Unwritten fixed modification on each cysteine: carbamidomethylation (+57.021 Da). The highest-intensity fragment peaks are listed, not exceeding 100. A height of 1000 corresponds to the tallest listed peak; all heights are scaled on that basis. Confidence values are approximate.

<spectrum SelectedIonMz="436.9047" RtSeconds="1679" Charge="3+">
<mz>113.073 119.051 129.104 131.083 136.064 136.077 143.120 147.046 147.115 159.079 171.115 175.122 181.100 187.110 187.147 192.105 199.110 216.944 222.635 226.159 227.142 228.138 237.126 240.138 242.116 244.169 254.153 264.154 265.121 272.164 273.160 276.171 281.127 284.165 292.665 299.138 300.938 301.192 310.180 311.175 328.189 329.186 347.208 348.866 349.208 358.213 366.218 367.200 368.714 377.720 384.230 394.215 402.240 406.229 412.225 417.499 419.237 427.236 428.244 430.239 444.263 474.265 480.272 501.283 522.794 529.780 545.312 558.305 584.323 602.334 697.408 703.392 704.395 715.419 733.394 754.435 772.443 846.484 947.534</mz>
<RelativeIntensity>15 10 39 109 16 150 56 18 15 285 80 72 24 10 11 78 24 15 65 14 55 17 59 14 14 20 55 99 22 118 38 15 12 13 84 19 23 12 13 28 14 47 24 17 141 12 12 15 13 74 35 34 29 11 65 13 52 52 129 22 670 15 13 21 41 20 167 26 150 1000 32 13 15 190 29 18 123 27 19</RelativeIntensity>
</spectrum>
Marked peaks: 129.10 (y1-H2O+); 136.08 (immonium Y); 147.12 (y1+); 237.13 (a2+); 265.12 (b2+); 348.87 (y9+++); 367.20 (y6++); 474.27 (y8++); 522.79 (y9++); 558.31 (b5-H2O+); 733.39 (y6+); 846.48 (y7+); 947.53 (y8+)
Putative peptide: YTPTLTENNKK
Conf.: strong
Modifications: none
Chemical formula: C57H93N15O20
Share of listed intensity explained: 9%
Bonds covered: 5 of 10
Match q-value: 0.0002
Protein: Rqc2 homolog RqcH (rqcH, A0AAW9JNA7)
Residues: 239-249
Neutral mass: 1307.692 Da
Apparently also in the isolation window: TGLGTPATR, 2+, precursor 437.25. Ions: 159.08 (b2+); 175.12 (y1+); 272.16 (b3+); 276.17 (y2+); 329.19 (b4+); 347.21 (y3+); 430.24 (b5+); 444.26 (y4+); 545.31 (y5+); 602.33 (y6+); 715.42 (y7+); 772.44 (y8+)

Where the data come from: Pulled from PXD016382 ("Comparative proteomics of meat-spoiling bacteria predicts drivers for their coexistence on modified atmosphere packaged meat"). Cleaved with trypsin. Note that the data were acquired on Q Exactive HF-X with HCD fragmentation.